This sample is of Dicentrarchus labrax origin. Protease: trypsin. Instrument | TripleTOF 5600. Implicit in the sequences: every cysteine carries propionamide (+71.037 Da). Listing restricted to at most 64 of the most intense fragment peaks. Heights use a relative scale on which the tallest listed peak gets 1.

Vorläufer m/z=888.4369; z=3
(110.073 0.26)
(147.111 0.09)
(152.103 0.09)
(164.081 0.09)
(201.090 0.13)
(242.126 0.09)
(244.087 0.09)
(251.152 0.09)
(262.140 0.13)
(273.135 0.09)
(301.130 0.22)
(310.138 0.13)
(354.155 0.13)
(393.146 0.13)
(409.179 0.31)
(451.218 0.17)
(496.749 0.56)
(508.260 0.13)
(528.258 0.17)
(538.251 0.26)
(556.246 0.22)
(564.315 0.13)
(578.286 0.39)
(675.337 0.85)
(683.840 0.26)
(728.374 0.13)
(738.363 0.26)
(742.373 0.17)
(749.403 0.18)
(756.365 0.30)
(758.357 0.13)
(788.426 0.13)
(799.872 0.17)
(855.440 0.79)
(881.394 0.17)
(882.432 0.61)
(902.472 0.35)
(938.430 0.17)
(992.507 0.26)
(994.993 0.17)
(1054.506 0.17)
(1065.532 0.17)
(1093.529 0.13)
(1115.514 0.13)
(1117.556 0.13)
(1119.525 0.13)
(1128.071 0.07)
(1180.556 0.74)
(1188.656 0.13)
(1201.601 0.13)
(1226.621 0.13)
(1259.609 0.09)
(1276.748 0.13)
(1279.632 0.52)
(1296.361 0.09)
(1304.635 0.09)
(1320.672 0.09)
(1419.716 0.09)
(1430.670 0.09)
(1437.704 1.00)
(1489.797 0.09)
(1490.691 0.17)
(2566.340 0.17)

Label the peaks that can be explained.
147.111 y1 +K, 262.140 y2 +D, 675.337 y6, 788.426 y7 +I, 902.472 y8 +N, 1065.532 y9 +Y, 1180.556 y10 +D, 1279.632 y11 +V, 1437.704 y13 +GT, 1054.506 y19^2, 1128.071 y20^2 +F, 201.090 b2 +AE, 409.179 b4 +AH, 556.246 b5 +F, 756.365 b7 +SL, 855.440 b8 +V, 992.507 b9 +H, 496.749 b9^2, 578.286 b10^2 +Y, 742.373 b14^2, 799.872 b15^2 +D, 938.430 b17^2 +YN, 994.993 b18^2 +I, 1201.601 b22^2, 1419.716 y13-H2O, 1119.525 y20-NH3^2, 538.251 b5-H2O, 738.363 b7-H2O, 683.840 b13-H2O^2, 528.258 a5, 728.374 a7, 882.432 p-H2O^3, 273.135 internal-HY-CO, 301.130 internal-HY, 110.073 imm. H

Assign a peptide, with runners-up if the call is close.
AEAHFSLVHYAGTVDYNIGGWLDK
Posterior probability: 0.99
Lower-ranked matches: none in contention

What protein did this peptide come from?
Myosin heavy chain, fast skeletal muscle (LOC127353475, A0A8P4GDD8), residues 572 to 595 (shared; other genes: 7).

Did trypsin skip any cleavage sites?
No site was missed.

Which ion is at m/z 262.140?
The annotation at m/z 262.140 is y2, which stands for the last 2 residues (DK), charge 1+.